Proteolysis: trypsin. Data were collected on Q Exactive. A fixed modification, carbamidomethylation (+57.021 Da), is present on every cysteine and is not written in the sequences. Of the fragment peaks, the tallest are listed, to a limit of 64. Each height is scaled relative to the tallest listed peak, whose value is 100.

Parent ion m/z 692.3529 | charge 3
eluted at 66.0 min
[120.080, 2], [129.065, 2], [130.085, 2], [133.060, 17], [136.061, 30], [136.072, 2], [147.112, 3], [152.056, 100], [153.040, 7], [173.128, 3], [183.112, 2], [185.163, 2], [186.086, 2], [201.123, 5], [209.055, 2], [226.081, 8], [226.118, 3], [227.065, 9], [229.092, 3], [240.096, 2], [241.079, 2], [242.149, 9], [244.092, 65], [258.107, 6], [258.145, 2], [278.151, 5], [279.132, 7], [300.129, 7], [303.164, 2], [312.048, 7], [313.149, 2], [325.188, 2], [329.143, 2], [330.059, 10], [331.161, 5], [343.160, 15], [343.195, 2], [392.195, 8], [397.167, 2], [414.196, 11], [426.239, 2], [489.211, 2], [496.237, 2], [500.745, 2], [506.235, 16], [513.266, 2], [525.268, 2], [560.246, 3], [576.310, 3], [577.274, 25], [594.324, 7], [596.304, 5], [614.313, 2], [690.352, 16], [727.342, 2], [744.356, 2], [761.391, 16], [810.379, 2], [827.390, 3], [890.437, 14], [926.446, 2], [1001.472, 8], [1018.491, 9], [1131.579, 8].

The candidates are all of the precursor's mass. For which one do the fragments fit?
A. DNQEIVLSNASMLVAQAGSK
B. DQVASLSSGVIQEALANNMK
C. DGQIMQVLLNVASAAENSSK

B, i.e. DQVASLSSGVIQEALANNMK.

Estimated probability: 99%
Peak identities: y1 +K = 147.112; y2 +M = 278.151; y3 +N = 392.195; y4 +N = 506.235; y5 +A = 577.274; y6 +L = 690.352; y7 +A = 761.391; y8 +E = 890.437; y9 +Q = 1018.491; y10 +I = 1131.579; b2 +DQ = 244.092; b3 +V = 343.160; b4 +A = 414.196; b6 +SL = 614.313; y1-NH3 = 130.085; y4-NH3 = 489.211; y5-NH3 = 560.246; y9-NH3 = 1001.472; y9-H2O++ = 500.745; b2-H2O = 226.081; b2-NH3 = 227.065; b4-NH3 = 397.167; b6-H2O = 596.304; b9-H2O = 827.390; b10-H2O = 926.446; internal SL-CO = 173.128; internal SL-H2O = 183.112; internal AN = 186.086; internal SL = 201.123; internal NN = 229.092; internal QE-H2O = 240.096; internal IQ = 242.149; internal QE = 258.107; internal VAS = 258.145; internal ANN = 300.129; internal QEA = 329.143; internal SSGV = 331.161